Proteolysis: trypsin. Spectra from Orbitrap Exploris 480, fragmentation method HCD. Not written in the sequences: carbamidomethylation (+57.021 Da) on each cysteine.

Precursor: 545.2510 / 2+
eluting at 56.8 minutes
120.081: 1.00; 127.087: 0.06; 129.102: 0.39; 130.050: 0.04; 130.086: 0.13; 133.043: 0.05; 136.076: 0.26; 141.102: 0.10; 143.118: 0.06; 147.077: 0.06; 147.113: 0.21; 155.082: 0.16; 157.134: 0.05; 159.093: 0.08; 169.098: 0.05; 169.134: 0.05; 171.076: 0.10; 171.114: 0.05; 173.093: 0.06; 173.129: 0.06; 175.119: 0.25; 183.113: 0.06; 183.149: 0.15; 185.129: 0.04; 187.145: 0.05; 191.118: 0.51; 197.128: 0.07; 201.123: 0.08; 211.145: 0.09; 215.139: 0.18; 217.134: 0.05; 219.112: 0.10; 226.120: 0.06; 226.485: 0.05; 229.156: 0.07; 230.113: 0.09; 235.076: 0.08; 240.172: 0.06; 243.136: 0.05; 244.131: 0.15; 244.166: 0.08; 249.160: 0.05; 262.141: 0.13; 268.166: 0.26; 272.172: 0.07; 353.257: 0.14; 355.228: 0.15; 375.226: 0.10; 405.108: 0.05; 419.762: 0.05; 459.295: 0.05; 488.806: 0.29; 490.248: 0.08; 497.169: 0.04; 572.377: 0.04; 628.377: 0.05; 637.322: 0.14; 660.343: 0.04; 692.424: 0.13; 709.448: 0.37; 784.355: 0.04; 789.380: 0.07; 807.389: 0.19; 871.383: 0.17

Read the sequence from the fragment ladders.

Since the precursor at m/z 545.2510 has charge 2+, its neutral mass is 1088.487 Da.

Starting from water plus a proton (19.018), the y series reads from the C-terminus:
y1 147.113: +128.095 = K
y2 262.141: +115.028 = D
y3 375.226: +113.085 = L/I
y4 490.248: +115.022 = D
y5 637.322: +147.074 = F
y6 784.355: +147.033 = M(+15.99)
y7 871.383: +87.028 = S
Delta (MH+ - last y): 218.11 = a gap (could be A + F, in either order)

Together the steps give <gap 218.11>SM[Oxidation]FDLDK, with each open stretch written as its mass. I and L are not distinguished.

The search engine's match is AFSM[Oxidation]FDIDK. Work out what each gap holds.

- AF: calculated 218.106, observed 218.11
Total: 1088.485 Da calculated, 1088.487 Da from the precursor.

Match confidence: confident, 99%
What each peak is: immonium F (120.081) | y_1-H2O+ (129.102) | y_1-NH3+ (130.086) | y_1+ (147.113) | a_2+ (191.118) | b_2+ (219.112) | y_2-H2O+ (244.131) | y_2+ (262.141) | y_3+ (375.226) | y_4+ (490.248) | internal SM[Oxidation]FD (497.169) | y_5+ (637.322) | y_6+ (784.355) | y_7-CH4SO+ (807.389) | y_7+ (871.383)